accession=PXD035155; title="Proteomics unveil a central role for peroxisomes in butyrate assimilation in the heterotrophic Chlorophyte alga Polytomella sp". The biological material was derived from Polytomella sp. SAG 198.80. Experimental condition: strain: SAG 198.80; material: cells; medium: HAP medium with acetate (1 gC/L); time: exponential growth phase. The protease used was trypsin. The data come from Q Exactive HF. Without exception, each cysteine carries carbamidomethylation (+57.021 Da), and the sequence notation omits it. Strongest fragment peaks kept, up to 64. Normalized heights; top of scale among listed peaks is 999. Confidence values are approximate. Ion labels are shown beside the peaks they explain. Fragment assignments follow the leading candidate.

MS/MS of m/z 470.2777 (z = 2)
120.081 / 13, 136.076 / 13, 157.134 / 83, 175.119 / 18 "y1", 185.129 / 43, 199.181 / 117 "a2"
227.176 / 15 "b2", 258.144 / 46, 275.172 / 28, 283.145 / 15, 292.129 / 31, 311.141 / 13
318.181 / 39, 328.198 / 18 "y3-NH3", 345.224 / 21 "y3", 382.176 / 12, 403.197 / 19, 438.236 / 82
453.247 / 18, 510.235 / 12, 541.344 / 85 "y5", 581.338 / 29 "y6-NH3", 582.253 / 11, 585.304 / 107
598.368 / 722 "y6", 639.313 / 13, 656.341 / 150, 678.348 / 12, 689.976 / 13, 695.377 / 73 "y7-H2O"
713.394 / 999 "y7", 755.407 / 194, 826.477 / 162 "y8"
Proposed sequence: LIDGPVGLR
Reliability: 90%
Theoretical neutral mass: 938.5549 Da | Error: -15.0 ppm | Matched intensity: 70% | Cleavages seen: 6 of 8 | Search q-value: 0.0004 | Neutral mass: 938.541 Da